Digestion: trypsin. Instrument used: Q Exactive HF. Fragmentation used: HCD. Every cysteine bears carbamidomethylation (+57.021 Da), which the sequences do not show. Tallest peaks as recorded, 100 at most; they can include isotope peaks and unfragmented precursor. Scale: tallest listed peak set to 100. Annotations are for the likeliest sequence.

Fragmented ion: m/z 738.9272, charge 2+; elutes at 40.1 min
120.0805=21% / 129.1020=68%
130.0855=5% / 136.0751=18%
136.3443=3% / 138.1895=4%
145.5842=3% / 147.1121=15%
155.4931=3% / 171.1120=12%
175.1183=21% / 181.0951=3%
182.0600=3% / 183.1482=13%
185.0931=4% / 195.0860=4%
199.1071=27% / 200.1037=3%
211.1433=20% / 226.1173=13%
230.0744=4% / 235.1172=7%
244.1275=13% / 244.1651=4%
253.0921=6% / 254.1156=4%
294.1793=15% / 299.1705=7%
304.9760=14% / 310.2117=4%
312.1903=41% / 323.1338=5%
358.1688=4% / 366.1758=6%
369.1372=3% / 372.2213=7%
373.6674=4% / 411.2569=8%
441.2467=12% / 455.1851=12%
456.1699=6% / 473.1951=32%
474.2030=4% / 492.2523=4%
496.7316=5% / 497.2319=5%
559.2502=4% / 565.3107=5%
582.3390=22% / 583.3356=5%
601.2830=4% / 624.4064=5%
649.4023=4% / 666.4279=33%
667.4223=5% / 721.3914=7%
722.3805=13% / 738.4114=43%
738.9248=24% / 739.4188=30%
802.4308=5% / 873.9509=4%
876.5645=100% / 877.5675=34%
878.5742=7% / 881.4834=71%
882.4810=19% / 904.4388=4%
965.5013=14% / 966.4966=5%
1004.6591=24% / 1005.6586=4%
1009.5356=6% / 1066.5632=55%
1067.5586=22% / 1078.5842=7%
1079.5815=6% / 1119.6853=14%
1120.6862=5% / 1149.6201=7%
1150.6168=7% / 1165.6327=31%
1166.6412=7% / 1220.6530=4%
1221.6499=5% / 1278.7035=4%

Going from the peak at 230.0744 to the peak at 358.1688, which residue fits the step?
That is a gap of 128.0944, so it matches lysine (K) (residue mass 128.0950).

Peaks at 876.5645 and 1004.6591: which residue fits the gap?
The match is lysine (K): gap 128.0946, residue mass 128.0950.

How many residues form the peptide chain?
Residues: 13.

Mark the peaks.
175.12 y(1)+; 230.07 b(2)+; 358.17 b(3)+; 372.22 internal-KDK; 455.19 b(4)-H2O+; 456.17 b(4)-NH3+; 473.20 b(4)+; 474.20 b(4)+ M+1; 601.28 b(5)+; 649.40 y(6)-NH3+; 666.43 y(6)+; 738.92 precursor++; 876.56 y(8)+; 877.57 y(8)+ M+1; 878.57 y(8)+ M+2; 1004.66 y(9)+; 1005.66 y(9)+ M+1; 1119.69 y(10)+; 1120.69 y(10)+ M+1

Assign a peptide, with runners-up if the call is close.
{"NDKDKPLPPLLAR": "99%"}

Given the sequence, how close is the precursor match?
The error is -4.2 ppm, given a calculated m/z of 738.9303.

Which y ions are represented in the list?
y1, y6, y8, y9 and y10.

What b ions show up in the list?
b2, b3, b4 and b5.

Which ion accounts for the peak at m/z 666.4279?
mz=666.4279; ion=y(6)+; description=the last 6 residues (PPLLAR), charge 1+